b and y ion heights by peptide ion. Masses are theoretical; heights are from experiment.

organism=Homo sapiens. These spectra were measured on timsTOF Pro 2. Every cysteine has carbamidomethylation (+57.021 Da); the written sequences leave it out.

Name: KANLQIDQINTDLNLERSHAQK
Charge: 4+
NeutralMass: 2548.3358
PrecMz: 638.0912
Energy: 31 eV
ions:
  200.139: 30  # b2
  275.171: 25  # y2
  278.166: 40  # b5(2+)
  314.182: 64  # b3
  334.708: 87  # b6(2+)
  346.208: 62  # y3
  363.704: 31  # y6(2+)
  392.222: 121  # b7(2+)
  427.266: 84  # b4
  428.225: 32  # y7(2+)
  456.251: 95  # b8(2+)
  483.267: 27  # y4
  484.767: 46  # y8(2+)
  512.793: 28  # b9(2+)
  541.789: 35  # y9(2+)
  555.325: 325  # b5
  569.814: 22  # b10(2+)
  570.299: 25  # y5
  598.331: 170  # y10(2+)
  620.338: 35  # b11(2+)
  655.844: 205  # y11(2+)
  668.409: 138  # b6
  677.852: 30  # b12(2+)
  706.368: 451  # y12(2+)
  726.401: 41  # y6
  763.390: 999  # y13(2+)
  783.436: 368  # b7
  819.932: 190  # y14(2+)
  855.443: 24  # y7
  883.961: 214  # y15(2+)
  911.495: 482  # b8
  912.479: 55  # b16(2+)
  941.474: 137  # y16(2+)
  968.527: 17  # y8
  990.529: 14  # b17(2+)
  998.016: 28  # y17(2+)
  1024.579: 118  # b9
  1062.046: 57  # y18(2+)
  1082.570: 41  # y9
  1138.621: 43  # b10
  1195.654: 6  # y10
  1310.681: 3  # y11

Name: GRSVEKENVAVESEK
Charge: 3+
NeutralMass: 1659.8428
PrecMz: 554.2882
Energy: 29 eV
ions:
  276.155: 933  # y2
  450.730: 801  # b8(2+)
  492.230: 138  # y4
  500.265: 646  # b9(2+)
  529.273: 191  # b5
  566.796: 694  # y10(2+)
  585.317: 664  # b11(2+)
  591.298: 634  # y5
  649.839: 718  # b12(2+)
  657.368: 497  # b6
  662.336: 467  # y6
  724.367: 999  # y13(2+)
  761.404: 867  # y7
  786.410: 562  # b7
  875.447: 443  # y8
  900.453: 586  # b8
  999.522: 317  # b9
  1004.490: 526  # y9

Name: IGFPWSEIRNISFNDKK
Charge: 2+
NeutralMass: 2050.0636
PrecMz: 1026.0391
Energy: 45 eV
ions:
  390.235: 529  # y3
  504.278: 573  # y4
  651.346: 595  # y5
  851.462: 999  # y7
  1313.700: 389  # b11
  1400.732: 654  # b12

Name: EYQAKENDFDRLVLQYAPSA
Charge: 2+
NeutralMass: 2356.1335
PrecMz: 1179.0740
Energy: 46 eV
ions:
  508.240: 999  # y5
  636.299: 479  # y6
  749.346: 764  # b6
  749.383: 453  # y7
  1125.485: 604  # b9
  1509.697: 277  # b12
  1608.765: 327  # b13

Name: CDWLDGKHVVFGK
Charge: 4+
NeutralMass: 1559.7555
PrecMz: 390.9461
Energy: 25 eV
ions:
  276.065: 528  # b2
  351.203: 842  # y3
  407.750: 999  # y7(2+)
  436.261: 911  # y8(2+)
  450.271: 283  # y4
  462.144: 591  # b3
  493.775: 138  # y9(2+)
  549.340: 679  # y5
  550.317: 691  # y10(2+)
  686.398: 515  # y6
  871.515: 722  # y8
  875.372: 427  # b7
  986.542: 352  # y9

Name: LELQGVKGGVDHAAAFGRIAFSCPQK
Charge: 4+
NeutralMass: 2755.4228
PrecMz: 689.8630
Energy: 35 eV
ions:
  484.277: 613  # b4
  491.290: 455  # b10(2+)
  582.303: 645  # y10(2+)
  617.333: 576  # b12(2+)
  652.852: 999  # b13(2+)
  691.356: 461  # y12(2+)
  726.874: 645  # y13(2+)
  762.393: 348  # y14(2+)
  766.355: 519  # y6
  830.922: 196  # y15(2+)
  888.436: 607  # y16(2+)
  950.476: 677  # y8
  966.481: 190  # y18(2+)
  981.573: 322  # b10
  994.992: 594  # y19(2+)
  1059.039: 538  # y20(2+)
  1096.600: 487  # b11
  1106.578: 607  # y9
  1113.095: 563  # b22(2+)

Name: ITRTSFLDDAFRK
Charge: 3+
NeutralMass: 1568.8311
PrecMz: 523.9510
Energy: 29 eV
ions:
  215.139: 94  # b2
  261.163: 187  # y4(2+)
  280.164: 182  # b5(2+)
  303.214: 115  # y2
  318.677: 122  # y5(2+)
  353.698: 294  # b6(2+)
  371.240: 64  # b3
  376.190: 182  # y6(2+)
  410.240: 175  # b7(2+)
  432.732: 87  # y7(2+)
  450.282: 257  # y3
  467.753: 282  # b8(2+)
  472.288: 84  # b4
  506.267: 202  # y8(2+)
  521.319: 206  # y4
  525.267: 130  # b9(2+)
  559.320: 69  # b5
  600.306: 148  # y10(2+)
  636.346: 256  # y5
  678.357: 131  # y11(2+)
  706.388: 646  # b6
  728.881: 263  # y12(2+)
  751.373: 999  # y6
  819.472: 209  # b7
  864.457: 166  # y7
  934.499: 94  # b8
  1011.526: 133  # y8
  1049.526: 77  # b9
  1199.605: 93  # y10

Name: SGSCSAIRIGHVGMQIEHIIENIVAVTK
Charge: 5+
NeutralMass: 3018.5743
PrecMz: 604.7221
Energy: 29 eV
ions:
  248.160: 753  # y2
  418.266: 698  # y4
  493.798: 856  # y9(2+)
  517.334: 904  # y5
  613.309: 412  # b12(2+)
  641.820: 999  # b13(2+)
  744.461: 516  # y7
  771.369: 729  # b15(2+)
  873.504: 539  # y8
  947.527: 563  # y17(2+)
  986.588: 404  # y9
  1138.567: 547  # b21(2+)